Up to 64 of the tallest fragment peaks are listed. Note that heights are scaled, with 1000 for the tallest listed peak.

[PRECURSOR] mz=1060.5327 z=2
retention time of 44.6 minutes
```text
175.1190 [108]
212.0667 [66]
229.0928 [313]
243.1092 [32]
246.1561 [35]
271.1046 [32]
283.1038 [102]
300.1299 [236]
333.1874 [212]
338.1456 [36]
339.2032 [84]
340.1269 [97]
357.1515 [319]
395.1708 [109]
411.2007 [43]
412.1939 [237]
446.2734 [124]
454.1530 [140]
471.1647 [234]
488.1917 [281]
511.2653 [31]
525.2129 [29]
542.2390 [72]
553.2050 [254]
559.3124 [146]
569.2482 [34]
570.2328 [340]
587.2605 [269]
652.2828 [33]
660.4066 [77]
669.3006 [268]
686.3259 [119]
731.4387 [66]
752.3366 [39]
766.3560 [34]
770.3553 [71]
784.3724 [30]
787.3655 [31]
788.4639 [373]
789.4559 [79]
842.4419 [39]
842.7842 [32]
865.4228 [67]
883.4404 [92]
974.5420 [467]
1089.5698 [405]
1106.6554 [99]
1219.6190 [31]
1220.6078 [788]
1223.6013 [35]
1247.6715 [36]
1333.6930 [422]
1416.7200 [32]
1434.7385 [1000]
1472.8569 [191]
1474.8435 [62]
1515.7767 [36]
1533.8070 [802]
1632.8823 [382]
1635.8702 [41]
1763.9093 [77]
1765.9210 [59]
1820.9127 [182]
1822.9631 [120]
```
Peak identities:
- y1 +R, 175.1190
- y2 +A, 246.1561
- y3 +S, 333.1874
- y4 +L, 446.2734
- y6 +TL, 660.4066
- y7 +A, 731.4387
- y8 +G, 788.4639
- y9 +W, 974.5420
- y10 +D, 1089.5698
- y11 +M, 1220.6078
- y12 +L, 1333.6930
- y13 +T, 1434.7385
- y14 +V, 1533.8070
- y15 +V, 1632.8823
- y16 +M, 1763.9093
- b2 +NN, 229.0928
- b3 +A, 300.1299
- b4 +G, 357.1515
- b5 +M, 488.1917
- b6 +V, 587.2605
- b7 +V, 686.3259
- y13-H2O, 1416.7200
- b2-NH3, 212.0667
- b3-NH3, 283.1038
- b4-NH3, 340.1269
- b5-NH3, 471.1647
- b6-H2O, 569.2482
- b6-NH3, 570.2328
- b7-NH3, 669.3006
- b8-NH3, 770.3553
- b9-NH3, 883.4404
- int. NAG, 243.1092
Possible sequences: {"NNAGMVVTLMDWGATLLSAR": "confident"}
Formula: C91H150N26O28S2
Monoisotopic mass: 2119.0554 Da
Matched intensity: 77%
Bond coverage: 17 of 19
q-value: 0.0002
Order taken from the database: T15-L16

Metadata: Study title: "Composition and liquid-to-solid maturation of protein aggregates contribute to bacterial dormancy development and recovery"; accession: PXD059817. Organism: Escherichia coli. The study examines how protein aggregation, especially of energy-related proteins, drives ATP depletion and dormancy in Escherichia coli, and how aggregates mature from liquid-like condensates to solid aggregates during the transition from persister to viable-but-nonculturable state. Insoluble protein aggregates were isolated from cultures and analysed by proteomics; only one run is deposited. Cells lysed by homogenizer and sonication; aggregate pellet washed with Triton X-100/deoxycholate, solubilized in 8 M urea, reduced, alkylated, trypsin digested, C18 cleaned; nano-LC C18 reverse phase, Q Exactive HF positive mode DDA top 10. The sample: material: cells; extract: insoluble protein aggregates (detergent-washed pellet). Digestion: trypsin. Instrument = Q Exactive HF.